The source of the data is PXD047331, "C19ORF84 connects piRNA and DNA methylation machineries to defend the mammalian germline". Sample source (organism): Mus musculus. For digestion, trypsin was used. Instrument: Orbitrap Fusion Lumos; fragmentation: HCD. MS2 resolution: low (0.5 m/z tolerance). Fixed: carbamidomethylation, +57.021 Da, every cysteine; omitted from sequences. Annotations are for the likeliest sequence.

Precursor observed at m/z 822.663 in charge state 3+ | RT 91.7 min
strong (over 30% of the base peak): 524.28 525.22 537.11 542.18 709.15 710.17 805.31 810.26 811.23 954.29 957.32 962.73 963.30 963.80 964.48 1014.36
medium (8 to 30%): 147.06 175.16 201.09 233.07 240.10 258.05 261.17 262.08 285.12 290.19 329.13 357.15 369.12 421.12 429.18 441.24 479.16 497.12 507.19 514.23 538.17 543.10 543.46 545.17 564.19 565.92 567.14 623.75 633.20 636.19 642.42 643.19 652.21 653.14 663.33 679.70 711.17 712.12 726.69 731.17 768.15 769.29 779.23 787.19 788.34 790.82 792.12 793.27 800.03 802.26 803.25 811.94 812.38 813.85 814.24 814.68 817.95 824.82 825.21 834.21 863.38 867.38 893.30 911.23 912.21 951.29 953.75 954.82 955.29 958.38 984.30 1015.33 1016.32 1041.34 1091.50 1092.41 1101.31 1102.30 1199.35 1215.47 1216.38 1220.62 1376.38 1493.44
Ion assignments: y1 (175.16), y2 (290.19), y4 (537.11), y5 (652.21), y6 (709.15), y7 (810.26), y8 (957.32), y9 (1014.36), y10 (1101.31), y11 (1215.47), y16^2 (963.30), b2 (201.09), b3 (258.05), b4 (357.15), b6 (542.18), b8 (802.26), b10 (1091.50), b13^2 (726.69), b3-H2O (240.10), b6-H2O (524.28), b6-NH3 (525.22), y4 iso1 (538.17), b6 iso1 (543.10), y5 iso1 (653.14), y6 iso1 (710.17), y7 iso1 (811.23), y9 iso1 (1015.33), b10 iso1 (1092.41), y10 iso1 (1102.30), y11 iso1 (1216.38)
Likeliest peptide: LSGVGQPYCECNSGFTGDSCDR
Estimated confidence: confident, 99%
Mods: only the fixed ones; Calculated mass: 2464.9682 Da; Matched intensity: 46%; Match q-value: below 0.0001; Protein's organism: Mus musculus; Order not fixed by the main ion series: L1-S2, G5-Q6, P7-Y8, C9-E10, S19-C20